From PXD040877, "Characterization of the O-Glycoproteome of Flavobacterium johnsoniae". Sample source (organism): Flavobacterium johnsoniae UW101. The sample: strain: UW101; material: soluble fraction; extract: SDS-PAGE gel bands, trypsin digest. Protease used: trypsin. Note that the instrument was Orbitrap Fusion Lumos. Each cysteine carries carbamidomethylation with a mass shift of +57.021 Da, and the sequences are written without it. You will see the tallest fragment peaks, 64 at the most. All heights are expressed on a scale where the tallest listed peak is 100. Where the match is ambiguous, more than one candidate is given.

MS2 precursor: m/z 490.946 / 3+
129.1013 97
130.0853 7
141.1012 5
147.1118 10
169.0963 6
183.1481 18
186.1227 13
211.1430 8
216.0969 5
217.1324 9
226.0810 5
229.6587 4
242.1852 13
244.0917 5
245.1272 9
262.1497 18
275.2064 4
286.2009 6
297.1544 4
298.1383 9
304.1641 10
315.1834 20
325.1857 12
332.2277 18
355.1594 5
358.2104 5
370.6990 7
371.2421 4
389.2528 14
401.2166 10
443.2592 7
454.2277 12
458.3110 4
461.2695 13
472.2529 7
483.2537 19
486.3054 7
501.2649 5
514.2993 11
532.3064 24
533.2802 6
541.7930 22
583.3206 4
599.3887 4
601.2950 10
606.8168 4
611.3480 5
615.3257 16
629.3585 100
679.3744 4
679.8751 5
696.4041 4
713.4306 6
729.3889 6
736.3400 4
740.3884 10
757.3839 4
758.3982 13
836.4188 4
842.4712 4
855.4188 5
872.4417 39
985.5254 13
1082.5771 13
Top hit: IKFPINEPAEGKK
P(correct): 99%
PTMs: none
Formula: C68H111N17O19
Calculated mass: 1469.8242 Da
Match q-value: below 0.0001
Measured neutral mass: 1469.816 Da
Explained peaks:
ion	m/z
y(1)-H2O	129.1013
y(1)-NH3	130.0853
internal PA-CO	141.1012
y(1)	147.1118
internal PA	169.0963
internal PI-CO	183.1481
b(3)-H2O^2	186.1227
internal PI	211.1430
internal NE-CO	216.0969
internal FP-CO	217.1324
internal NE-H2O	226.0810
b(2)	242.1852
internal NE	244.0917
internal FP	245.1272
y(2)	275.2064
internal EPA	298.1383
y(6)^2	315.1834
internal PIN	325.1857
y(3)	332.2277
internal PAEG	355.1594
internal FPI	358.2104
y(7)-H2O^2	370.6990
b(3)-H2O	371.2421
b(3)	389.2528
y(4)-H2O	443.2592
internal PINE	454.2277
a(4)	458.3110
y(4)	461.2695
internal FPIN	472.2529
internal PAEGK	483.2537
b(4)	486.3054
y(5)-H2O	514.2993
y(5)	532.3064
y(10)-NH3^2	533.2802
y(10)^2	541.7930
b(5)	599.3887
y(11)-NH3^2	606.8168
y(6)-H2O	611.3480
y(11)^2	615.3257
y(6)	629.3585
y(12)^2	679.3744
y(12)^2+i	679.8751
b(6)-NH3	696.4041
b(6)	713.4306
y(7)-H2O	740.3884
y(7)	758.3982
b(7)	842.4712
y(8)-NH3	855.4188
y(8)	872.4417
y(9)	985.5254
y(10)	1082.5771